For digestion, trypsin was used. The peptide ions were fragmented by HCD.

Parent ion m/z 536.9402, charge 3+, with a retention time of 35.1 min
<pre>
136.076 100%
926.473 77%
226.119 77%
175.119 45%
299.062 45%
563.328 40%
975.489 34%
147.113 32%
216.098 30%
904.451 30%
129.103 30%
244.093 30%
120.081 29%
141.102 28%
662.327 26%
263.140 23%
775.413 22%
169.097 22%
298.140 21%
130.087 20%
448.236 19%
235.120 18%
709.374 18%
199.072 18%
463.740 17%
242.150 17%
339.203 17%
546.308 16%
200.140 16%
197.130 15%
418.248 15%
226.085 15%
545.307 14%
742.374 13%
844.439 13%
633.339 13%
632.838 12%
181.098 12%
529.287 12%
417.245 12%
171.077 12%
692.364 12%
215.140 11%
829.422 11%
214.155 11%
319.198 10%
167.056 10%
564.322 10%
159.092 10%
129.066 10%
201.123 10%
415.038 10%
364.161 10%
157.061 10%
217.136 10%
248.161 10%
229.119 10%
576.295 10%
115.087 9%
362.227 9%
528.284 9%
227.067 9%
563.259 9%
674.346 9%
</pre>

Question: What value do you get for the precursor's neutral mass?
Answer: Computed: 1607.799 Da. Method: (m/z − 1.00728) × 3.

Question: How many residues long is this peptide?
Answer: The peptide is 14 residues long.

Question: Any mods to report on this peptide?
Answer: No reportable modification.

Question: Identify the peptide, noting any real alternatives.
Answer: NETPQIPHEPFATK (almost certain, 99%)

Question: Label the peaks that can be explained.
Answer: {"y1": 147.113, "y2": 248.161, "y3": 319.198, "y6": 692.364, "y7": 829.422, "y8": 926.473, "y8++": 463.740, "y11++": 632.838, "b2": 244.093, "y1-H2O": 129.103, "y1-NH3": 130.087, "y5-H2O": 545.307, "y6-H2O": 674.346, "b2-H2O": 226.085, "b2-NH3": 227.067, "a2": 216.098, "int PQI": 339.203, "int PHE": 364.161, "imm. F": 120.081, "y11++ isotope": 633.339}

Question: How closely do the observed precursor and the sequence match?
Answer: Error +2.7 ppm vs. calculated m/z 536.9387.

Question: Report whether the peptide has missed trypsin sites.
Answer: None present.